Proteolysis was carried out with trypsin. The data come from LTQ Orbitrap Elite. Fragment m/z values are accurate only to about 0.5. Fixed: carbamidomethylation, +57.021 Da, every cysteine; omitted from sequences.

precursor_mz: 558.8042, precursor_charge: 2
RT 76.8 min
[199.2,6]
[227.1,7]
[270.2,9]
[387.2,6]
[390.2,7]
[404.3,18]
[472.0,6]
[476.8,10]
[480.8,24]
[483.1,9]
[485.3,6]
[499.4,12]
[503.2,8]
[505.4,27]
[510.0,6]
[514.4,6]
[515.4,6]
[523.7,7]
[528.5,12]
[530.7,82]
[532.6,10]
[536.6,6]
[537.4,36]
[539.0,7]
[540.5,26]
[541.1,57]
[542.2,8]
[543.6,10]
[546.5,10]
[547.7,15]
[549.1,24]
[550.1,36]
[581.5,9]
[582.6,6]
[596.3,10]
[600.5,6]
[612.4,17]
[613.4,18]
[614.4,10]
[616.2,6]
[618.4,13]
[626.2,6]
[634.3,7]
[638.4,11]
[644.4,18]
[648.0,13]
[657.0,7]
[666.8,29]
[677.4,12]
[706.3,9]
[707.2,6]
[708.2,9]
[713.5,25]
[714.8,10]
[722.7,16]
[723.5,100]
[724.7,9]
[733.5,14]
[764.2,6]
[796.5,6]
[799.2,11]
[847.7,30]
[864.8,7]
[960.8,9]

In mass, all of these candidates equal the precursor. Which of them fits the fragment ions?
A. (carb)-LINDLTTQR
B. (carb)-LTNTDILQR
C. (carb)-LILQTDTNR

Pick A, (carb)-LINDLTTQR. Per candidate, the matched b and y ions number 11 for A, 3 for B and 7 for C.

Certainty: very likely, 90%
Matched peaks: [(404.3, "y(3)+"), (505.4, "y(4)+"), (618.4, "y(5)+"), (733.5, "y(6)+"), (847.7, "y(7)+"), (270.2, "b(2)+"), (499.4, "b(4)+"), (612.4, "b(5)+"), (713.5, "b(6)+"), (387.2, "y(3)-NH3+"), (600.5, "y(5)-H2O+"), (796.5, "b(7)-H2O+"), (550.1, "parent-H2O++")]